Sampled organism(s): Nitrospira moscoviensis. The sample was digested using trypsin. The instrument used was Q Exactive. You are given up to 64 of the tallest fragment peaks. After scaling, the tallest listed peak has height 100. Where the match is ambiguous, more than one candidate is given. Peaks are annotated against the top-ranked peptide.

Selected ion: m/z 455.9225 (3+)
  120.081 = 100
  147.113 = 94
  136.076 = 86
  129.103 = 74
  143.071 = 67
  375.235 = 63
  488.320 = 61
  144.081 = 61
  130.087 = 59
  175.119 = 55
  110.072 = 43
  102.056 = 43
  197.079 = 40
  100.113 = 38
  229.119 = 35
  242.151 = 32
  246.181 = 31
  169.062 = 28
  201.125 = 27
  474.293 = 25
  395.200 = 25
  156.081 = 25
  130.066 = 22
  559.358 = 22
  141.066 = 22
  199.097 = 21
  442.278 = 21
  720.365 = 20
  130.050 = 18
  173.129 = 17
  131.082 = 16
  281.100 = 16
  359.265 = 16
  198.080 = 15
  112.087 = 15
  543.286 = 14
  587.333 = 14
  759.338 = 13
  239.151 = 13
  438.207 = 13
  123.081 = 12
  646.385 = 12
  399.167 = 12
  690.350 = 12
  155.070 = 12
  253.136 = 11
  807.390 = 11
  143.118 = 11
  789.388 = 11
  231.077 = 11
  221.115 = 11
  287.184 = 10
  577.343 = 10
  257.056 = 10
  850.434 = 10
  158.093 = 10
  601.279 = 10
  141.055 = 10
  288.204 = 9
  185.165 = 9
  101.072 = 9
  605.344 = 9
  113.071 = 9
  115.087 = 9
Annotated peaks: 112.087 is immonium R-NH3, 136.076 is immonium Y, 158.093 is y1-NH3, 175.119 is y1, 239.151 is b2-NH3, 288.204 is y2, 375.235 is y3, 395.200 is b7-H2O++, 442.278 is b4, 488.320 is y4, 559.358 is y5, 577.343 is a5, 587.333 is b5-H2O, 605.344 is b5, 646.385 is y6, 720.365 is b6, 789.388 is b7-H2O, 807.390 is b7
Candidate: VRVSYDSALSLR (0.99)
Formula: C59H100N18O19; Calculated monoisotopic mass: 1364.7412 Da; Precursor error: +3.3 ppm; Share of listed intensity explained: 28%; Bonds covered: 8 of 11; Protein match: Putative Molybdate ABC transporter, periplasmic binding protein (NITMOv2_1526, A0A0K2GAG1); Measured neutral mass: 1364.746 Da